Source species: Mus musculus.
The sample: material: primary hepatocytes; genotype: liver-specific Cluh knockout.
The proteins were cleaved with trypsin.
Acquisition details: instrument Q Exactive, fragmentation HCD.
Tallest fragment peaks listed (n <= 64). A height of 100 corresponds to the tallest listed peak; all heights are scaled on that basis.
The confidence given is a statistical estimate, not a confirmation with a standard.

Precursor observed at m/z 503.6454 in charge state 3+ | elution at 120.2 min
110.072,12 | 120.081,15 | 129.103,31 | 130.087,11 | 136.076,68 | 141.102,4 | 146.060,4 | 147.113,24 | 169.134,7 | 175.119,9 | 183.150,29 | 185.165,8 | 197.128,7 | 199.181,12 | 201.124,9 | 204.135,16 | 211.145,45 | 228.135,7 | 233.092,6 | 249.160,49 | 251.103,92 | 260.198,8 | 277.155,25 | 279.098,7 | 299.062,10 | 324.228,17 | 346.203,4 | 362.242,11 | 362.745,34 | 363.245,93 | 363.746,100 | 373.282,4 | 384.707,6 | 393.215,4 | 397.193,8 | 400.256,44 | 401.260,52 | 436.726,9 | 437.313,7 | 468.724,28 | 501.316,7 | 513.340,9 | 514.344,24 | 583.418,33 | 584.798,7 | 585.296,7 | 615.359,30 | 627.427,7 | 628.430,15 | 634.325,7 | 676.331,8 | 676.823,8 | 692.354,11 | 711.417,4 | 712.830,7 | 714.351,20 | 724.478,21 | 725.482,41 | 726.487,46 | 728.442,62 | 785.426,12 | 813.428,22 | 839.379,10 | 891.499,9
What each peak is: y1 147.11, y2 260.20, y3 373.28, y5 583.42, b6 714.35, b7 813.43, y1-H2O 129.10, y1-NH3 130.09, a2 201.12, a7 785.43
Rank 1: VERQSNVLPIIIK (confidence 0.90)
Modifications: none | Elemental formula: C68H121N19O19 | Calculated mass: 1507.9086 Da | Error: +3.8 ppm | Share of listed intensity explained: 13% | Organism: Mus musculus | Precursor neutral mass: 1507.914 Da | Residues the ladder does not order: V1-N6, P9-I10